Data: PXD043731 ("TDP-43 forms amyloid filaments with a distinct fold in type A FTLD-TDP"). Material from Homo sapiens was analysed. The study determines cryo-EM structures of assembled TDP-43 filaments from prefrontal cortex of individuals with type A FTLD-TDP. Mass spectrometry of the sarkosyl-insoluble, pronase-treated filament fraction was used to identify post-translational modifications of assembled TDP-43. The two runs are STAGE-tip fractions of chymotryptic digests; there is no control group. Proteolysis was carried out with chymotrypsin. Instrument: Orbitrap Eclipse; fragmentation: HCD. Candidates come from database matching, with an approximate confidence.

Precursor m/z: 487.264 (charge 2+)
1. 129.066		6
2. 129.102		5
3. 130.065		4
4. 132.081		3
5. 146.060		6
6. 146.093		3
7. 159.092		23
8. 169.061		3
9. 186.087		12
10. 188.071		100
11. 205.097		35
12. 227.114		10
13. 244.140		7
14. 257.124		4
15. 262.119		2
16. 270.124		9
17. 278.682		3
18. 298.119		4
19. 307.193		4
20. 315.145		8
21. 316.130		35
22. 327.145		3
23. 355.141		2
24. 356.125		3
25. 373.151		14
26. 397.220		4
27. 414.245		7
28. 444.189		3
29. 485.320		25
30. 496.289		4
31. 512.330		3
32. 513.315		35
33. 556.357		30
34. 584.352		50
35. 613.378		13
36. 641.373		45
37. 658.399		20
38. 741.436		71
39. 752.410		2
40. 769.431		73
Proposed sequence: SRLGVAGQW
Confidence: firm, 99%
PTMs: none
Elemental formula: C43H68N14O12
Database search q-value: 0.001
Species: Homo sapiens
Measured neutral mass: 972.513 Da
Order taken from the database: S1-R2, L3-G4
Fragment ions:
129.066,internal-AG
159.092,W immonium
186.087,internal-GQ
205.097,y1
227.114,b2-NH3
244.140,b2
257.124,internal-AGQ
315.145,y2-H2O
316.130,y2-NH3
373.151,y3-NH3
397.220,b4-NH3
414.245,b4
444.189,y4-NH3
485.320,a5
496.289,b5-NH3
513.315,b5
556.357,a6
584.352,b6
613.378,a7
641.373,b7
741.436,a8
752.410,b8-NH3
769.431,b8